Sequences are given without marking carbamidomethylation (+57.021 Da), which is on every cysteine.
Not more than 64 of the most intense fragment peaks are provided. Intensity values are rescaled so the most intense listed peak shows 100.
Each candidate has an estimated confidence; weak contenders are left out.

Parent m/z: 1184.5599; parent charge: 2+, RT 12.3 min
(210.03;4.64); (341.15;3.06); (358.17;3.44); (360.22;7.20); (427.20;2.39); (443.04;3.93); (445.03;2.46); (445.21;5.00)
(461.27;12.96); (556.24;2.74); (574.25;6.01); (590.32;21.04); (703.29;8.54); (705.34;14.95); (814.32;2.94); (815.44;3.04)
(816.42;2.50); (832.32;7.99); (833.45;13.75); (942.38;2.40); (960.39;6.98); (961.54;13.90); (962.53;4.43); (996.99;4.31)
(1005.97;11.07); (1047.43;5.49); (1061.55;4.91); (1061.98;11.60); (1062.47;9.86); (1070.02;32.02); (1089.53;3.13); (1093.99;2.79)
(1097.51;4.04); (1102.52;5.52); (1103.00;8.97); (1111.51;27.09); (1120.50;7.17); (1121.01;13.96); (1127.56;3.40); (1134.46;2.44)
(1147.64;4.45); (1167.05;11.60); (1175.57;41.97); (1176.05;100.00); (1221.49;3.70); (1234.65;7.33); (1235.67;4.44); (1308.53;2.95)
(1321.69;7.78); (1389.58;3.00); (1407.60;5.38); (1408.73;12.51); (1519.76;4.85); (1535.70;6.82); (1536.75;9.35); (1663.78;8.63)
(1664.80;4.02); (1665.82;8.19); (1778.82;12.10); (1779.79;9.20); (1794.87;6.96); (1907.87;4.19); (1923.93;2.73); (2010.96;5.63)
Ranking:
1. NDKSEEEQSSSSVKKDETNVK (prob. 0.99)
Molecular formula: C94H158N28O43; Calculated mass: 2367.1038 Da; Precursor error: +0.6 ppm; Share of listed intensity explained: 83%; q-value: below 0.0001; From protein: Heterogeneous nuclear ribonucleoproteins C1/C2 (HNRNPC, P07910); Residues: 230-250; Protein's organism: Homo sapiens; Observed mass: 2367.105 Da
Annotated peaks: b3-17 = 341.15, b3 = 358.17, y3 = 360.22, b4-18 = 427.20, b4 = 445.21, y4 = 461.27, b5-18 = 556.24, b5 = 574.25, y5 = 590.32, b6 = 703.29, y6 = 705.34, b7-18 = 814.32, y7-18 = 815.44, y7-17 = 816.42, b7 = 832.32, y7 = 833.45, b8-18 = 942.38, b8 = 960.39, y8 = 961.54, y18-18(2+) = 996.99, y18(2+) = 1005.97, b9 = 1047.43, b19(2+) = 1061.98, y19(2+) = 1070.02, b20-18(2+) = 1102.52, b20-17(2+) = 1103.00, b20(2+) = 1111.51, y20(2+) = 1127.56, b10 = 1134.46, y10 = 1147.64, parent-18(2+) = 1175.57, parent-17(2+) = 1176.05, b11 = 1221.49, y11 = 1234.65, b12 = 1308.53, y12 = 1321.69, b13-18 = 1389.58, b13 = 1407.60, y13 = 1408.73, y14-17 = 1519.76, b14 = 1535.70, b15 = 1663.78, y15 = 1665.82, b16 = 1778.82, y16 = 1794.87, b17 = 1907.87, y17 = 1923.93, y18 = 2010.96

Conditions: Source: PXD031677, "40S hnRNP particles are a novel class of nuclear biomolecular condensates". Taxon: Homo sapiens. enzyme=trypsin.